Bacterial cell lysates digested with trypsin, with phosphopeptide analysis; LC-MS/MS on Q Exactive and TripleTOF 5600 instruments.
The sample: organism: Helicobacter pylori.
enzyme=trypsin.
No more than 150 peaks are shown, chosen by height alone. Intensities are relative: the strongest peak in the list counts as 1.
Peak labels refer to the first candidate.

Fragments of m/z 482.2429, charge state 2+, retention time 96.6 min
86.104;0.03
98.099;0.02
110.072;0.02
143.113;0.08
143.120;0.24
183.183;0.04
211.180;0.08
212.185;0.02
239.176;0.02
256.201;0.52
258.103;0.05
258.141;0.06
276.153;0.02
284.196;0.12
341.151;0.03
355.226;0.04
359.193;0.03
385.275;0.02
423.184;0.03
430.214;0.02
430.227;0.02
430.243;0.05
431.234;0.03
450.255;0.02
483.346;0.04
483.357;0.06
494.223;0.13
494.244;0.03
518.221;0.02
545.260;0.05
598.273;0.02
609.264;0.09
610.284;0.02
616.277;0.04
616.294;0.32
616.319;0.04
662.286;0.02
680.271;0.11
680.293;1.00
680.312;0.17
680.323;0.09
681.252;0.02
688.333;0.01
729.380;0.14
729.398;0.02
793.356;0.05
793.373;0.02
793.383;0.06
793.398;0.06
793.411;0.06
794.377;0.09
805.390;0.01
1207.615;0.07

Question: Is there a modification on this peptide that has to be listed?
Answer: Yes. To report: carbamidomethylation on the N-terminus and oxidation on M6.

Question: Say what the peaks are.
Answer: 680.29 (y6), 256.20 (a2), 616.29 (y6-64), 143.12 (a1), 729.38 (y7-64), 494.22 (y4), 284.20 (b2), 609.26 (y5), 258.14 (y2-18), 258.10 (internal-ADA), 545.26 (y5-64), 355.23 (b3), 359.19 (y3-64), 423.18 (y3), 662.29 (y6-18), 793.37 (y7), 276.15 (y2), 430.23 (y4-64), 688.33 (b6)

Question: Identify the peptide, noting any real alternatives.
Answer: (+57.02)-LIADAM(+15.99)EK, highly likely, 85%; or another sequence or form, less likely, 15%

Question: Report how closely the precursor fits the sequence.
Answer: Theoretical m/z = 482.2444, thus error = -3.1 ppm.

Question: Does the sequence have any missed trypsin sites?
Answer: No missed sites.

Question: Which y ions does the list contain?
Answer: y2, y3, y4, y5, y6 and y7.

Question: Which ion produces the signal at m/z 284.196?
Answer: The peak at m/z 284.196 is the ion b2, which here means the first 2 residues (LI), charge 1+.